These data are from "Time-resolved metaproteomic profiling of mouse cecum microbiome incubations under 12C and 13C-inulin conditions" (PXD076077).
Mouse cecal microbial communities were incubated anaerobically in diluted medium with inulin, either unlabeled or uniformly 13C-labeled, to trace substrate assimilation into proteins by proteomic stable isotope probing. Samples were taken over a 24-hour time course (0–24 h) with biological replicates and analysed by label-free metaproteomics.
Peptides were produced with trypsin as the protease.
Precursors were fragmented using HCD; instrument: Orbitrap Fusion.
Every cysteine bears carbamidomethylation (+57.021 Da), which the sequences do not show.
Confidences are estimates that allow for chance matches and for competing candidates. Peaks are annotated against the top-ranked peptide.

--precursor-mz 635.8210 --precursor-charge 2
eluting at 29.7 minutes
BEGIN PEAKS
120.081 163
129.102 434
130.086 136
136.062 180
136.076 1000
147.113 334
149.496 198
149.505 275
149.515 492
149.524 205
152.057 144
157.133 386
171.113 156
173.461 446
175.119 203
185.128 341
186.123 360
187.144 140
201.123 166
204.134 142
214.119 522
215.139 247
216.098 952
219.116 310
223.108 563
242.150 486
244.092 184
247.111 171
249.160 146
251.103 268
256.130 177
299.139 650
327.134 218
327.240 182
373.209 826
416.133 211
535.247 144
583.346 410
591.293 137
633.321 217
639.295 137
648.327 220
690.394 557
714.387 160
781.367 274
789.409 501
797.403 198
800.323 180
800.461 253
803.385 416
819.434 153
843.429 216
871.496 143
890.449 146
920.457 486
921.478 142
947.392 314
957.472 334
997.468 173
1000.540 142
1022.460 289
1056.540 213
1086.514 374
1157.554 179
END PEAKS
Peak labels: 147.113 = y1 | 373.209 = y3 | 583.346 = y5 | 714.387 = y6 | 843.429 = y7 | 1086.514 = y9 | 1157.554 = y10 | 185.128 = b2 | 129.102 = y1-H2O | 130.086 = y1-NH3 | 535.247 = y9-NH3++ | 157.133 = a2
What it could be:
1. LADQEMPLPEK - high, 99%
Precursor mass error: -0.0 ppm
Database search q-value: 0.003
Neutral mass: 1269.627 Da
Residues whose order the peaks leave open: D3-Q4, P7-L8, P9-E10